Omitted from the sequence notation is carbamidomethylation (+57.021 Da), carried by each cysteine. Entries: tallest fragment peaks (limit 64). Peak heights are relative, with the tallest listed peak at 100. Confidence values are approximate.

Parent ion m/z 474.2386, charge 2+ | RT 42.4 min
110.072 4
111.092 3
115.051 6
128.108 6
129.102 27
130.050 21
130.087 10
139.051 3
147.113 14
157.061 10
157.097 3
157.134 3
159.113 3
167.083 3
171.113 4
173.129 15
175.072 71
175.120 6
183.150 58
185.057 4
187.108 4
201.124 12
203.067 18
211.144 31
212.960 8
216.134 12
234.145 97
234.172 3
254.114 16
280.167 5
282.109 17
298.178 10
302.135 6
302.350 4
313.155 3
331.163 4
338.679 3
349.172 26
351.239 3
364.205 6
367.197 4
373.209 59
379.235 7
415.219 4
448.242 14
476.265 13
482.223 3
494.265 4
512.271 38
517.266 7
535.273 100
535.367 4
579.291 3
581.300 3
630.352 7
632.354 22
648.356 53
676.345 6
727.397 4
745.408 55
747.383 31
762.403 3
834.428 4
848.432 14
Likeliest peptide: DSPLSVDSK
Reliability: 0.99
Other candidates: none
Mods: none
Theoretical neutral mass: 946.4607 Da
Bond coverage: 7 of 8
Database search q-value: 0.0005
Species: Saccharomyces cerevisiae
Annotation: 535.27 is y5, 234.15 is y2, 175.07 is a2, 373.21 is y7++, 183.15 is internal PL-CO, 745.41 is y7, 648.36 is y6, 512.27 is internal PLSVD, 211.14 is internal PL, 129.10 is y1-H2O, 349.17 is y3, 203.07 is b2, 282.11 is b3-H2O, 173.13 is internal LS-CO, 147.11 is y1, 448.24 is y4, 216.13 is y2-H2O, 201.12 is internal LS, 130.09 is y1-NH3, 298.18 is internal SPL, 517.27 is y5-H2O, 630.35 is y6-H2O, 302.14 is internal SVD, 364.21 is y7-H2O++, 280.17 is internal SPL-H2O, 727.40 is y7-H2O, 187.11 is internal SV, 185.06 is b2-H2O, 415.22 is internal LSVD, 331.16 is y3-H2O, 482.22 is b5-H2O, 159.11 is internal SV-CO

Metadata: Species of origin: Saccharomyces cerevisiae. Experimental condition: material: isolated mitochondria; extract: digitonin-solubilised protein complexes, blue native gel slice; fraction: gel slice 113. The digesting enzyme was trypsin. Which instrument? Orbitrap Exploris 480.